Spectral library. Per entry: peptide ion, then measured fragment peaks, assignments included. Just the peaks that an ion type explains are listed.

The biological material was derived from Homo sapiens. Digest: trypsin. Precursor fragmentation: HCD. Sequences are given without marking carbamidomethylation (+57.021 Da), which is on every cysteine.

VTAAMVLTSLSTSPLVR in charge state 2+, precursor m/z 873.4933
175.12|11 = y1
183.11|9 = b2-H2O
201.12|6 = b2
203.08|3 = internal AM
211.14|2 = internal PL
244.13|15 = internal TAA
254.15|16 = b3-H2O
272.16|8 = b3
274.12|9 = internal AAM
302.15|3 = internal AMV
315.20|3 = a4
325.19|2 = b4-H2O
343.20|18 = b4
373.19|5 = internal AAMV
375.17|14 = internal TAAM
397.25|3 = internal SPLV
446.24|3 = a5
456.23|23 = b5-H2O
467.30|6 = y4-NH3
474.24|37 = b5
484.32|35 = y4
545.31|3 = a6
571.36|22 = y5
573.31|15 = b6
672.41|30 = y6
686.39|9 = b7
741.42|2 = y7-H2O
759.44|71 = y7
769.43|2 = b8-H2O
856.46|2 = b9-H2O
959.55|58 = y9
969.55|5 = b10-H2O
1042.59|2 = y10-H2O
1060.60|100 = y10
1155.67|7 = y11-H2O
1173.68|97 = y11
1254.74|6 = y12-H2O
1272.75|42 = y12
1403.79|17 = y13
Confidence in the match: 0.99

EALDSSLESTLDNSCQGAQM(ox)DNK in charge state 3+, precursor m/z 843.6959
129.10|15 = y1-H2O
173.09|15 = a2
183.08|10 = b2-H2O
186.09|7 = internal QG
201.09|32 = b2
201.12|8 = internal SL
229.12|17 = internal LD
230.08|13 = internal DN
261.16|23 = y2
296.16|18 = b3-H2O
330.17|8 = internal SLE
376.18|22 = y3
411.19|33 = b4-H2O
417.20|14 = internal SSLE
429.20|8 = b4
454.20|9 = y8++
498.22|16 = b5-H2O
523.22|42 = y4
534.22|13 = y9++
585.26|13 = b6-H2O
603.27|10 = b6
634.25|14 = y5-NH3
651.28|34 = y5
698.34|17 = b7-H2O
715.34|19 = y7-CH4SO
722.32|21 = y6
779.34|100 = y7
845.39|21 = b8
889.38|9 = y8-H2O
890.37|23 = y8-NH3
907.39|27 = y8
1015.47|7 = b10-H2O
1067.43|34 = y9
1154.45|19 = y10
1268.50|12 = y11
1366.50|11 = y12-NH3
1383.52|16 = y12
Confidence in the match: 0.99